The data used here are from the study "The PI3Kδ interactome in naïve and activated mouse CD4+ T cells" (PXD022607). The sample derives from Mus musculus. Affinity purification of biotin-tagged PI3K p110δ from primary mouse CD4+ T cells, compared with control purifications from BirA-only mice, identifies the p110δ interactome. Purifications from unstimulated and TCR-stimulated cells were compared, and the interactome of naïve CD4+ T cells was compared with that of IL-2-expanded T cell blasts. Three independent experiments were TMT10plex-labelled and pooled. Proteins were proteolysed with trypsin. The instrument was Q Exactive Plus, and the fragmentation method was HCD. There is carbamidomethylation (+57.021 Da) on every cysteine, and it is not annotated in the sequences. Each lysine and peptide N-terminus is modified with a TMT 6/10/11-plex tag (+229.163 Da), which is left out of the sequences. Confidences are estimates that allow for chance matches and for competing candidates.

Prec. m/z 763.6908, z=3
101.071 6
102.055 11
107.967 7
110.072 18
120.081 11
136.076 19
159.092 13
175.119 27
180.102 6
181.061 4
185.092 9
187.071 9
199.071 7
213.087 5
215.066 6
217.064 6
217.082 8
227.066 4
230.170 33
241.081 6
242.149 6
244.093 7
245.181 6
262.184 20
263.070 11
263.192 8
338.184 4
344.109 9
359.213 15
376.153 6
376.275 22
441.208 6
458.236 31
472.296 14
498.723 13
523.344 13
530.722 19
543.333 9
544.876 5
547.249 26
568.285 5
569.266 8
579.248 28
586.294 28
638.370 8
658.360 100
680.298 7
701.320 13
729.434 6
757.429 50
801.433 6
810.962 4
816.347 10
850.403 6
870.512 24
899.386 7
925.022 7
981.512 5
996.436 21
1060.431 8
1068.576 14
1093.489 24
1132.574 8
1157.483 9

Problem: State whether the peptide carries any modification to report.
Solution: Yes - oxidation on M7 and oxidation on M11.

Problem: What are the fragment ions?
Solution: imm. Q at 101.071; imm. E at 102.055; y1 at 175.119; int(DP-CO) at 185.092; int(AD) at 187.071; int(DP) at 213.087; whole tag at 230.170; int(DQ) at 244.093; int(M[+15.9949]D) at 263.070; b1 at 359.213; int(LM[+15.9949]D) at 376.153; y4-NH3 at 441.208; y4 at 458.236; b2 at 472.296; y9-CH4SO++ at 498.723; y9++ at 530.722; b3 at 543.333; y10-CH4SO++ at 547.249; y5-H2O at 568.285; y5-NH3 at 569.266; y10++ at 579.248; y5 at 586.294; b4 at 658.360; y6 at 701.320; a5 at 729.434; b5 at 757.429; y7 at 816.347; b6 at 870.512; y8-CH4SO at 899.386; y9-CH4SO at 996.436; y9 at 1060.431; b8-CH4SO at 1068.576; y10-CH4SO at 1093.489; b8 at 1132.574; y10 at 1157.483

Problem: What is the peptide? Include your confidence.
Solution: ELADVLM[+15.9949]DPPM[+15.9949]DDQPGER [very strong]

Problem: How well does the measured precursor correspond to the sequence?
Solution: We calculate m/z 763.6907, so the error is +0.1 ppm.